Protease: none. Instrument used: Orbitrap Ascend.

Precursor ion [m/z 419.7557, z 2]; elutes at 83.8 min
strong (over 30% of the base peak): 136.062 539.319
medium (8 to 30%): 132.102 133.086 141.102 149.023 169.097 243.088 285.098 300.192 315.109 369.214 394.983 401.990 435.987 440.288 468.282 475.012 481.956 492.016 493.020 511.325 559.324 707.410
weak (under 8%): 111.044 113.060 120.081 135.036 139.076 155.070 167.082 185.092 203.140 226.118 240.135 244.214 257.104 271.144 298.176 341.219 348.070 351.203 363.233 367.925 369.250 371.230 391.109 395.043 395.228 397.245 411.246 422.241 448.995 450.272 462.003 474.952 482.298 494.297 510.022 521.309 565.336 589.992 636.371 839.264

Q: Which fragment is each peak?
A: 132.102 [y1 +L] | 203.140 [y2 +A] | 300.192 [y3 +P] | 371.230 [y4 +A] | 169.097 [b2 +AP] | 369.214 [b4 +SL] | 468.282 [b5 +V] | 539.319 [b6 +A] | 636.371 [b7 +P] | 707.410 [b8 +A] | 351.203 [b4-H2O] | 450.272 [b5-H2O] | 521.309 [b6-H2O] | 141.102 [a2] | 341.219 [a4] | 440.288 [a5] | 511.325 [a6] | 411.246 [prec-NH3^2+] | 240.135 [int. APA] | 298.176 [int. PSL] | 397.245 [int. PSLV] | 565.336 [int. PSLVAP]

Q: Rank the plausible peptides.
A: APSLVAPAL
Confidence: high
Next best: none

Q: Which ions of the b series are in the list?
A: b2, b4, b5, b6, b7 and b8.

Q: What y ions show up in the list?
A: y1, y2, y3 and y4.